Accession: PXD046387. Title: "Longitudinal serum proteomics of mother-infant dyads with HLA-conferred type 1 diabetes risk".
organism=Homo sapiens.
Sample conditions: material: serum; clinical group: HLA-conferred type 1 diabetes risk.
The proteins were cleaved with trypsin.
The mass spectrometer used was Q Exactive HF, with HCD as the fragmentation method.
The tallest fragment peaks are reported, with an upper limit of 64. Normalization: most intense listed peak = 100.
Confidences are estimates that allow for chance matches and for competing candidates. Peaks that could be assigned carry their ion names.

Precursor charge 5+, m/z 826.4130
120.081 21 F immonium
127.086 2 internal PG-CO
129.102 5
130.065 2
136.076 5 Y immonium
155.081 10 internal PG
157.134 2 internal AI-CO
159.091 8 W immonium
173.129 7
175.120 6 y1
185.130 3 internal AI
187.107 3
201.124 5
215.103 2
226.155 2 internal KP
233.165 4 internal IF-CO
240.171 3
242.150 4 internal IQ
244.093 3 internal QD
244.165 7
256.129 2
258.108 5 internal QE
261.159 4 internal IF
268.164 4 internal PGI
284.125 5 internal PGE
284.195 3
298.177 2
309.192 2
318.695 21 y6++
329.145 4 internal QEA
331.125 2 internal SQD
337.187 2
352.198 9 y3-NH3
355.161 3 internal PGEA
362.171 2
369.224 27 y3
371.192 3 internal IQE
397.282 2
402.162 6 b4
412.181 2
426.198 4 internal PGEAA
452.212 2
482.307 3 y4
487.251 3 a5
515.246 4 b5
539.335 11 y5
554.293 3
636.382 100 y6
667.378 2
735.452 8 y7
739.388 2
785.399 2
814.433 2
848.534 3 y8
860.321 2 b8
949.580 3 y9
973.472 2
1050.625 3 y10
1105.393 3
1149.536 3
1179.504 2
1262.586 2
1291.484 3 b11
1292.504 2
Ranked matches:
#1 ASQDIDDDMNWYQQKPGEAAIFIIQEATTLVPGIPPR 0.90
Mods: none; Formula: C184H283N47O59S; Calculated mass: 4127.0310 Da; Precursor error: -0.6 ppm; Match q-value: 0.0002; Protein match: Immunoglobulin kappa variable 5-2 (IGKV5-2, P06315); Residues: 45-81; Protein's organism: Homo sapiens; Neutral mass: 4127.029 Da